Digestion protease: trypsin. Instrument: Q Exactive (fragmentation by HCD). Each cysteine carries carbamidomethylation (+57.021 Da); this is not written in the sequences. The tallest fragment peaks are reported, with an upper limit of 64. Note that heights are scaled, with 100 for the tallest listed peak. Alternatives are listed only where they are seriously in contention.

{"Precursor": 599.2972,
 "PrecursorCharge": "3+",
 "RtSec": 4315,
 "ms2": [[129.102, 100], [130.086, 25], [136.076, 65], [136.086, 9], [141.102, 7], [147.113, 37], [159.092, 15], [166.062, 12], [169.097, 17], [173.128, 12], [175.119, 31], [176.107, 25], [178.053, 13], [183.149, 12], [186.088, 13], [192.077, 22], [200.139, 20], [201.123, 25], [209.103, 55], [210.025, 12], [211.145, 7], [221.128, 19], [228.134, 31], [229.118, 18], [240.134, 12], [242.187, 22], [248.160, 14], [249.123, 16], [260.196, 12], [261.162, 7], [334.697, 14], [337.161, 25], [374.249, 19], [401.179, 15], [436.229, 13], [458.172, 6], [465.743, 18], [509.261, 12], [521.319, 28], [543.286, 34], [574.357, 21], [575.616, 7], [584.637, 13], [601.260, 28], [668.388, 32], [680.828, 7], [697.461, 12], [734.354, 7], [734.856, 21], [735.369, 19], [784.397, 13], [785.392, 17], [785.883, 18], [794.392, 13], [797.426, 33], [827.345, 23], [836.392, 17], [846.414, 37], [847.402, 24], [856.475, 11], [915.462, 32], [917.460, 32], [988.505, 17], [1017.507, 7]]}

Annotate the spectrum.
[(136.076, "imm(Y)"), (175.119, "y1"), (209.103, "b2"), (261.162, "y4²⁺"), (334.697, "y5²⁺"), (337.161, "b3"), (374.249, "y3"), (436.229, "b4"), (509.261, "y8²⁺"), (521.319, "y4"), (575.616, "y14³⁺"), (668.388, "y5"), (680.828, "y11²⁺"), (785.392, "y13-H2O²⁺"), (785.883, "y13-NH3²⁺"), (794.392, "y13²⁺"), (797.426, "y6"), (836.392, "b8"), (1017.507, "y8")]

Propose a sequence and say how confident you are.
AHQVVEDGYEFFAKR
Estimated confidence: almost certain
Other contenders: nothing close